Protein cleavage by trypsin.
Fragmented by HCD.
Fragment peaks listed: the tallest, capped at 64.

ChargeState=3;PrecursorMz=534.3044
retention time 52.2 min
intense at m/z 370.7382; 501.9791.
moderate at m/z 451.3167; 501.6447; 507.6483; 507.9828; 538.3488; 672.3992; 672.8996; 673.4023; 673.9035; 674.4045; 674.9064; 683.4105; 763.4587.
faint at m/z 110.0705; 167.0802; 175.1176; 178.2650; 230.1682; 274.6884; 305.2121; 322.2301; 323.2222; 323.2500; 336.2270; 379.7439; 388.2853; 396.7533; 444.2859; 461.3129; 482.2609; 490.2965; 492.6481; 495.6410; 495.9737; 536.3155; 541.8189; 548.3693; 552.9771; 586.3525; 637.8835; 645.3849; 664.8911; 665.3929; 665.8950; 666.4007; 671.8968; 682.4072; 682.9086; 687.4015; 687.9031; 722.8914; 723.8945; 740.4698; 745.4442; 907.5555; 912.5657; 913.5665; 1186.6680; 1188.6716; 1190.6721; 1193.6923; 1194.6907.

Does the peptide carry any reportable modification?
Yes. Reportable: a TMTpro tag on the N-terminus, phosphorylation on S4 and a TMTpro tag on K8.

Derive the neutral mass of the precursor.
A neutral mass of 1599.891 Da follows from (m/z − 1.00728) × 3.

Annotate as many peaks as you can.
mz,ion
305.2121,cleaved tag
336.2270,b3²⁺
370.7382,b4-H3PO4²⁺
451.3167,y1
461.3129,b1
501.6447,precursor-H3PO4³⁺
538.3488,y2
666.4007,y3
740.4698,b4-H3PO4
745.4442,y4-H2O
763.4587,y4

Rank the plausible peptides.
* (tmtpro)-RPLS(ph)PQSK(tmtpro) (confidence 0.99)

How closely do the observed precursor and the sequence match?
The expected m/z is 534.3071, making the error -5.1 ppm.

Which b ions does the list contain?
b1 and b3.

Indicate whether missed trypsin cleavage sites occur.
No missed sites.